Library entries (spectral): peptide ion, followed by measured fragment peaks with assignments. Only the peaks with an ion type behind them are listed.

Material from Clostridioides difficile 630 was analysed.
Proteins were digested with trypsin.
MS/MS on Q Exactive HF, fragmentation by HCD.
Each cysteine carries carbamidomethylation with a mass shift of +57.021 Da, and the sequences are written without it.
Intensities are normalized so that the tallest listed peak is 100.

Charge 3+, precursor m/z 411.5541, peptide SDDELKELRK
-----
102.056   7% "imm(E)"
129.103   100% "y(1)-H2O"
130.087   14% "y(1)-NH3"
147.113   19% "y(1)"
175.072   25% "a(2)"
203.066   25% "b(2)"
217.082   13% "internal DE-CO"
231.062   17% "internal DD"
242.186   7% "internal LK"
245.077   22% "internal DE"
303.214   6% "y(2)"
337.222   11% "y(5)²⁺"
360.104   22% "internal DDE"
393.764   21% "y(6)²⁺"
416.298   26% "y(3)"
449.280   23% "y(7)-H2O²⁺"
458.286   10% "y(7)²⁺"
507.288   8% "y(8)-NH3²⁺"
515.798   48% "y(8)²⁺"
527.329   8% "y(4)-H2O"
545.341   66% "y(4)"
564.309   7% "y(9)-H2O²⁺"
564.802   8% "y(9)-NH3²⁺"
573.312   43% "y(9)²⁺"
673.436   46% "y(5)"
786.521   19% "y(6)"
-----
Match probability: 0.99

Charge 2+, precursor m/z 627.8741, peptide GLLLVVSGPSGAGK
-----
129.102   12% "y(1)-H2O"
130.087   6% "y(1)-NH3"
143.118   27% "a(2)"
147.113   10% "y(1)"
171.113   25% "b(2)"
185.165   8% "internal LV-CO"
199.181   9% "internal LL-CO"
204.134   9% "y(2)"
213.160   8% "internal LV"
227.176   17% "internal LL"
275.172   7% "y(3)"
284.197   100% "b(3)"
326.245   6% "internal LLV"
332.194   15% "y(4)"
369.288   12% "a(4)"
370.170   6% "internal PSGAG"
397.282   26% "b(4)"
468.354   9% "a(5)"
496.349   13% "b(5)"
516.278   24% "y(6)"
555.287   7% "y(7)-H2O"
556.273   5% "y(7)-NH3"
573.300   61% "y(7)"
642.321   6% "y(8)-H2O"
660.331   78% "y(8)"
741.388   7% "y(9)-H2O"
759.401   95% "y(9)"
858.469   65% "y(10)"
971.552   29% "y(11)"
-----
Match probability: 0.99

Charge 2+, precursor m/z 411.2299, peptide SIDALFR
-----
120.081   8% "imm(F)"
158.093   2% "y(1)-NH3"
159.078   1% "internal DA-CO"
173.129   100% "a(2)"
175.119   10% "y(1)"
187.071   3% "internal DA"
201.124   9% "b(2)"
300.155   5% "internal IDA"
305.161   9% "y(2)-NH3"
316.152   2% "b(3)"
322.188   4% "y(2)"
418.244   2% "y(3)-NH3"
435.272   4% "y(3)"
506.310   24% "y(4)"
603.326   1% "y(5)-H2O"
604.306   2% "y(5)-NH3"
621.336   71% "y(5)"
734.426   1% "y(6)"
-----
Match probability: 0.99

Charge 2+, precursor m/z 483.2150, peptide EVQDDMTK
-----
101.071   39% "imm(Q)"
102.055   9% "a(1)"
104.053   11% "imm(M)"
129.103   52% "y(1)-H2O"
130.087   31% "y(1)-NH3"
147.113   51% "y(1)"
201.124   100% "a(2)"
211.108   27% "b(2)-H2O"
228.134   5% "internal VQ"
229.119   5% "b(2)"
230.150   17% "y(2)-H2O"
244.093   5% "internal QD"
248.161   53% "y(2)"
339.166   13% "b(3)-H2O"
359.118   19% "internal QDD"
360.156   19% "y(6)-H2O²⁺"
379.201   32% "y(3)"
494.228   36% "y(4)"
609.256   77% "y(5)"
719.305   22% "y(6)-H2O"
720.288   93% "y(6)-NH3"
737.311   50% "y(6)"
-----
Match probability: 0.99